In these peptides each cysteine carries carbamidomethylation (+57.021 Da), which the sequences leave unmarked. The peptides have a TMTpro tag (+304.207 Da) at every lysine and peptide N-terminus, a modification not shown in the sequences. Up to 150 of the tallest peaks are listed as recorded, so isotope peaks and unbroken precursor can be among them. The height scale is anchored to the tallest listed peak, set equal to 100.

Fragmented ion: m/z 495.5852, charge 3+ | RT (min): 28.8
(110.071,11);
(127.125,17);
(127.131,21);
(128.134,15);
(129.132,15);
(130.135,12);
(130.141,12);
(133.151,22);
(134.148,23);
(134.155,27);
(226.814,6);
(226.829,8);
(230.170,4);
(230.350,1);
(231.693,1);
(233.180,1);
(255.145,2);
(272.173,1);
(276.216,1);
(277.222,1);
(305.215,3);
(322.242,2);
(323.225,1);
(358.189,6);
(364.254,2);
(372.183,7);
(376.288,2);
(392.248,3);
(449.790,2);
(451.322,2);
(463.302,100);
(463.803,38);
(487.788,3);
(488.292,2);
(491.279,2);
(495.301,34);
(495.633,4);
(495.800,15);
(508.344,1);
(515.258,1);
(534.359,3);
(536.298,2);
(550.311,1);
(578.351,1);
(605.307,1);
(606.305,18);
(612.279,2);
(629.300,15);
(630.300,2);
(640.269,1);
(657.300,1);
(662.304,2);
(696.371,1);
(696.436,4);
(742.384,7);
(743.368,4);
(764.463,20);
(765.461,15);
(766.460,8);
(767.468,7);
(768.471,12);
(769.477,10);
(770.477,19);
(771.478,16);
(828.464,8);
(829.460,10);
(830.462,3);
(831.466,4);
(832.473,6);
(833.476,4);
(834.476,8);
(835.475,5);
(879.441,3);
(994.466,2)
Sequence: GEDHINNT[Formyl]PR
Estimated confidence: fairly confident, 90%
Modified residues: formylation on T8 | Formula: C55[13C]7H98N18[15N]2O22 | Monoisotopic mass: 1483.7340 Da | Explained intensity: 37% | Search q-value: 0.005
Peaks accounted for: 110.071 is imm(H), 127.125 is tag reporter, 127.131 is tag reporter, 128.134 is tag reporter, 129.132 is tag reporter, 130.135 is tag reporter, 130.141 is tag reporter, 133.151 is tag reporter, 134.148 is tag reporter, 134.155 is tag reporter, 255.145 is y2-NH3, 272.173 is y2, 305.215 is tag ion, 372.183 is b4 2+, 491.279 is b2, 515.258 is y4, 606.305 is b3, 612.279 is y5-NH3, 629.300 is y5, 630.300 is y5 isotope, 742.384 is y6, 743.368 is b4, 879.441 is y7, 994.466 is y8

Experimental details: The digesting enzyme was trypsin. Run on Orbitrap Fusion Lumos.